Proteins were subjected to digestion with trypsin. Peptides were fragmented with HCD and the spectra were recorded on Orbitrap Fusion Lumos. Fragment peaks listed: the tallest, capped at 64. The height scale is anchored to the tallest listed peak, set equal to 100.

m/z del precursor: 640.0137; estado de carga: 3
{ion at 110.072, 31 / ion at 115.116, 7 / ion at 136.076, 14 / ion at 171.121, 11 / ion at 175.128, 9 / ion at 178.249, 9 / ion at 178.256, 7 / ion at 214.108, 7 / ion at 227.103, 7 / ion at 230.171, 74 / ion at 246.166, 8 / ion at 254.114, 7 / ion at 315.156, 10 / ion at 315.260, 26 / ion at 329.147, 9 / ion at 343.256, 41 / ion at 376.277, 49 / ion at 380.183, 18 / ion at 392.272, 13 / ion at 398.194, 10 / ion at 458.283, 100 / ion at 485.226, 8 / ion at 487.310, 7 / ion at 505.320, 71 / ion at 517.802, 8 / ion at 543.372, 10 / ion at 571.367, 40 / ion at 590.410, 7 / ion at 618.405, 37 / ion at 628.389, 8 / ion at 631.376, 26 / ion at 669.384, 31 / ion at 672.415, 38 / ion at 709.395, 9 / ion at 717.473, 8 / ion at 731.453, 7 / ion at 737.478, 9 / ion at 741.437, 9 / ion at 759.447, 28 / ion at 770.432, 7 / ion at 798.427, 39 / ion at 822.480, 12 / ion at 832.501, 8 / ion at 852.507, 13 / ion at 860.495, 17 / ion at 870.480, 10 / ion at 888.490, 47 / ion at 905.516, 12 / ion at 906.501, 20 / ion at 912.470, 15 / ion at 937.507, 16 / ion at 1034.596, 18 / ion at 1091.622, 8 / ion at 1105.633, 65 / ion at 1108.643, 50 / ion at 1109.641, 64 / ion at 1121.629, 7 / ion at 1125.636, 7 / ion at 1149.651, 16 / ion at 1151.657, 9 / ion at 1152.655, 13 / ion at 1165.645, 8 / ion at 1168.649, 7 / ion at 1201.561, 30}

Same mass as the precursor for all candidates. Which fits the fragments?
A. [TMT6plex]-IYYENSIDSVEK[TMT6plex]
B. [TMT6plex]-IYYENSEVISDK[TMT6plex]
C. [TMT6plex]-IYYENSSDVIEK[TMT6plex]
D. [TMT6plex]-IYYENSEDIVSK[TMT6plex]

Candidate C.

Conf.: 99%
Fragment assignments: imm Y (136.076), whole tag (230.171), a1 (315.260), b1 (343.256), y1 (376.277), y2-H2O (487.310), y2 (505.320), y3 (618.405), b3 (669.384), y4 (717.473), a4 (770.432), b4 (798.427), y5 (832.501), b5 (912.470), b8 (1201.561)